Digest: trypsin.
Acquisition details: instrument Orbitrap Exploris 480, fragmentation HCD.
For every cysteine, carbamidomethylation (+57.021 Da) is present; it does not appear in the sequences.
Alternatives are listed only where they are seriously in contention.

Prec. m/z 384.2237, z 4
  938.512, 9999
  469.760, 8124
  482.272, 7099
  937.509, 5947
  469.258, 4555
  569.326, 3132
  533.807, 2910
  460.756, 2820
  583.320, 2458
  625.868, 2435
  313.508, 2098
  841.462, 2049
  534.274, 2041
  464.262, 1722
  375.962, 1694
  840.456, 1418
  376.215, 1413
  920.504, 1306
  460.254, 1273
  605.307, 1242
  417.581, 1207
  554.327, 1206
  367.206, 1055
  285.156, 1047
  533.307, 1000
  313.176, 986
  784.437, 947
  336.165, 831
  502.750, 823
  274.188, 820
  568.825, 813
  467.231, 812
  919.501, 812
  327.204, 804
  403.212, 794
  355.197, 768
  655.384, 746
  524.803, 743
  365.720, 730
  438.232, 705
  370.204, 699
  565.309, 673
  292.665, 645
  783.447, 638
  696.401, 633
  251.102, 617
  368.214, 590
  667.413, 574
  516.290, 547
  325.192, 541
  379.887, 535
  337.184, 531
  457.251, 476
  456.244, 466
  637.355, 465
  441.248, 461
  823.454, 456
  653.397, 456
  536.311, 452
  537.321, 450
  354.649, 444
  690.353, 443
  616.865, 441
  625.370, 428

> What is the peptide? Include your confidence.
GQVLAKPGSITPHTK, 99%

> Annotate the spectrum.
285.16 is b3, 313.18 is y9(3+), 336.17 is int(TPH), 355.20 is int(PGSI), 367.21 is y3-H2O, 456.24 is int(PGSIT), 460.25 is y9-H2O(2+), 464.26 is y4-H2O, 469.26 is y9(2+), 482.27 is y4, 533.31 is y10(2+), 565.31 is y5-H2O, 568.83 is y11(2+), 583.32 is y5, 625.37 is y12(2+), 696.40 is y6, 840.46 is y8, 919.50 is y9-H2O, 937.51 is y9

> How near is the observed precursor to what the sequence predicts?
Compared with the calculated m/z (384.2241), the error amounts to -1.2 ppm.

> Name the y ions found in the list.
y4, y5, y6, y8, y9, y10, y11 and y12.

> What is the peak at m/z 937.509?
m/z 937.509 is due to y9, that is, the last 9 residues (PGSITPHTK), charge 1+.

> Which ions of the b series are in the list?
b3.